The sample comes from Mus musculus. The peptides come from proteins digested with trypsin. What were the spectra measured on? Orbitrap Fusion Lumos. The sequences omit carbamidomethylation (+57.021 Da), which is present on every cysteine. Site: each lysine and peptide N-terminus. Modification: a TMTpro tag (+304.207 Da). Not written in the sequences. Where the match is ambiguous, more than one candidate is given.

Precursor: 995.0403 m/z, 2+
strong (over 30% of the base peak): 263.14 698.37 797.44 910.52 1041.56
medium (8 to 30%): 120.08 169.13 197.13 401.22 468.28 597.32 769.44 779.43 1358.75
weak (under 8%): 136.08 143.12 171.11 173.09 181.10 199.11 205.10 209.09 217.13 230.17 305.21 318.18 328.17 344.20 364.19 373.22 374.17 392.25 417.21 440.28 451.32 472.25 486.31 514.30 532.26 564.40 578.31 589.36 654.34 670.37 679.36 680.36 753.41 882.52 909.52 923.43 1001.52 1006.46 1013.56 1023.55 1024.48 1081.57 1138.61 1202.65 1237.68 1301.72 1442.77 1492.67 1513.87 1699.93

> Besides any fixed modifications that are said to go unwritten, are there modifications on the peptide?
Nope.

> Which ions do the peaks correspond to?
263.14 y2
364.19 y3
468.28 b1
597.32 b2
698.37 b3
797.44 b4
910.52 b5
1041.56 b6
1138.61 b7
1237.68 b8
417.21 y4-H2O
680.36 b3-H2O
779.43 b4-H2O
1023.55 b6-H2O
440.28 a1
670.37 a3
769.44 a4
882.52 a5
1013.56 a6
143.12 int GI-CO
169.13 int PV-CO
171.11 int GI
173.09 int AT
181.10 int TP-H2O
197.13 int PV
199.11 int TP
205.10 int FG
318.18 int FGI
328.17 int MPV
344.20 int PVF
401.22 int PVFG
514.30 int PVFGI
120.08 imm(F)
136.08 imm(Y)
305.21 tag ion

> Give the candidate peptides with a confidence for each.
1. YETVIMPVFGIATPF | 0.99

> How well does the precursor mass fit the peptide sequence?
The computed m/z is 995.0400; the error is therefore +0.3 ppm.